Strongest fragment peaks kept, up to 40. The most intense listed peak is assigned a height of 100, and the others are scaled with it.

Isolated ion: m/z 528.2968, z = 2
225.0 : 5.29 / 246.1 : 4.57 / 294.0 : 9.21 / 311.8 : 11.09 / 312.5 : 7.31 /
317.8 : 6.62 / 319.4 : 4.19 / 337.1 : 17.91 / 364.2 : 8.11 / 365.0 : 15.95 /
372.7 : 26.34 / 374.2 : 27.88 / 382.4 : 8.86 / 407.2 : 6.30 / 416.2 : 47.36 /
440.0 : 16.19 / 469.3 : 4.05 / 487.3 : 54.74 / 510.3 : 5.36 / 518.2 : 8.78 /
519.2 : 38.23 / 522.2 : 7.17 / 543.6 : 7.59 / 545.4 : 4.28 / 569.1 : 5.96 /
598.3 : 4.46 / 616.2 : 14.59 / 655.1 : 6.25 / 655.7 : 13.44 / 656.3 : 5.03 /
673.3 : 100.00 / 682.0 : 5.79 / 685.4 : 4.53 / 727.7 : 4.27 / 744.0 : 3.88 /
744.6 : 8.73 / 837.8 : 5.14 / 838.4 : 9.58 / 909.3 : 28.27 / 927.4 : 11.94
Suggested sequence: (-17.03)-QISAGELRAK (99%)
Mods: cyclisation to pyroglutamate on the N-terminus
Elemental formula: C45H78N14O15
Monoisotopic mass: 1054.5771 Da
Intensity explained: 79%
Cleavages seen: 8 of 9
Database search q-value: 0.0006
From protein: Large ribosomal subunit protein uL13 (rplM, A0A2T5IHD5)
Residues: 87-96
Residues whose order the peaks leave open: Q1-I2
Assigned peaks: b2 225.0 | b3-H2O 294.0 | b3 311.8 | y6++ 337.1 | b4-H2O 365.0 | y7++ 372.7 | y3 374.2 | y8++ 416.2 | b5 440.0 | y4-H2O 469.3 | y4 487.3 | precursor-H2O++ 519.2 | b6 569.1 | y5-H2O 598.3 | y5 616.2 | y6-NH3 656.3 | y6 673.3 | y7 744.6 | b8 838.4 | b9 909.3 | y9-NH3 927.4

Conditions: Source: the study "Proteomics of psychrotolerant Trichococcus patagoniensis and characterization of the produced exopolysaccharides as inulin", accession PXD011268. Species of origin: Trichococcus patagoniensis. Conditions of this sample: strain: DSM 18806T; material: cells; treatment: growth at 0 °C; extract: French press lysate, in-gel tryptic digest; fraction: gel slice d. The protease here was trypsin. The spectra come from LTQ Orbitrap, and fragmentation was by CID. The fragment scans are low resolution (about ±0.5 m/z).